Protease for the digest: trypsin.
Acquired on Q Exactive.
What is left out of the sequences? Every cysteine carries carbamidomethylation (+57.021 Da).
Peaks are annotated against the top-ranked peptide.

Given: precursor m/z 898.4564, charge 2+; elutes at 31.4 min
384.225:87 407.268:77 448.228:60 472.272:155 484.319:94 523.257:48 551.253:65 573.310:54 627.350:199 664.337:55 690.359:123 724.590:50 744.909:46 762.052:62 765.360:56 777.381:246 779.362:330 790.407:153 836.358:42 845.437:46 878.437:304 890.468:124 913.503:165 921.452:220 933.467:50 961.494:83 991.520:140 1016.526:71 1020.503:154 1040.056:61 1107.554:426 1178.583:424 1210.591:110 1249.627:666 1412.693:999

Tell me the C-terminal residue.
Lysine, symbol K.

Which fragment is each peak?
{"407.268": "y3", "627.350": "y5", "790.407": "y6", "921.452": "y7", "1107.554": "y9", "1178.583": "y10", "1249.627": "y11", "1412.693": "y12", "384.225": "b4"}

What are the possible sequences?
  VGQVYAASVMYGYFLK (prob. 0.99)
Probable second peptide in the scan: LGEHNIDVLEGNEQFINAAKIITHPNFNGNTLDNDIM[+15.9949]LIK, charge 5, m/z 899.06; its peaks: b5 551.253, b6 664.337, b7 779.362, b8 878.437, b9 991.520